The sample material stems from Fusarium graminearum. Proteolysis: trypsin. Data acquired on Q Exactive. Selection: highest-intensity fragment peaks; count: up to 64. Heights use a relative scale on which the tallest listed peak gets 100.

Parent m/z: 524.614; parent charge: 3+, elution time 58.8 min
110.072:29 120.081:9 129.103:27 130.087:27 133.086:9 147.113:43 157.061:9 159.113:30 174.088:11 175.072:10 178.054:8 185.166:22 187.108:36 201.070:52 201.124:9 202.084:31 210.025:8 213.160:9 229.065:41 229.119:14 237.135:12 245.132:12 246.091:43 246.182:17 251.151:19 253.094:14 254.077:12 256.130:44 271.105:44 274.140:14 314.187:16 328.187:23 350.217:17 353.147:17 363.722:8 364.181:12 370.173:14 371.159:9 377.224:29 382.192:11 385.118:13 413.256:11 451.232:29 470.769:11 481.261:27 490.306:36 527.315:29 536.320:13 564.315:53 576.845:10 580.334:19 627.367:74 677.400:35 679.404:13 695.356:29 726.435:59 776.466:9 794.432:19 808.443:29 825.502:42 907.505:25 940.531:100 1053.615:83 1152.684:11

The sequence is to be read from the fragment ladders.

The precursor appears at m/z 524.614 with charge 3+; its neutral mass is 1570.820 Da.

y ions read from the C-terminal end; the starting point is water plus a proton (19.018):
y1 147.113: +128.095 = K
y2 246.182: +99.069 = V
y3 377.224: +131.042 = M
y4 490.306: +113.082 = L/I
y5 627.367: +137.061 = H
y6 726.435: +99.068 = V
y7 825.502: +99.067 = V
y8 940.531: +115.029 = D
y9 1053.615: +113.084 = L/I
y10 1152.684: +99.069 = V
Spacing between the final y ion and MH+: 419.14 = a gap that this step does not resolve

These singly charged ions give only part of the sequence: <gap 419.14>VLDVVHLMVK. Leu and Ile weigh the same, so both are written L.

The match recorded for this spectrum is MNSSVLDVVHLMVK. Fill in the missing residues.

The gap of 419.14 is MNSS, calculated 419.147.
The whole peptide comes to 1570.821 Da, against 1570.820 measured.

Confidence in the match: 0.99
Fragment annotation: y8 940.531; y9 1053.615; y5 627.367; y6 726.435; SSV-H2O internal 256.130; b2 246.091; y1 147.113; y7 825.502; b2-NH3 229.065; y4 490.306; SV internal 187.108; NS internal 202.084; SV-CO internal 159.113; y9++ 527.315; y3 377.224; DVVH internal 451.232; imm(H) 110.072; y1-H2O 129.103; VHLM internal 481.261; y1-NH3 130.087; VLD internal 328.187; VL-CO internal 185.166; HL internal 251.151; VHL internal 350.217; y2 246.182; y5++ 314.187; LD internal 229.119; SSV internal 274.140; VH internal 237.135; LM internal 245.132; y10 1152.684; HLM internal 382.192; NS-CO internal 174.088; y8++ 470.769; y7++ 413.256; SS internal 175.072; y10++ 576.845; SS-H2O internal 157.061; LD-CO internal 201.124; VL internal 213.160; y6++ 363.722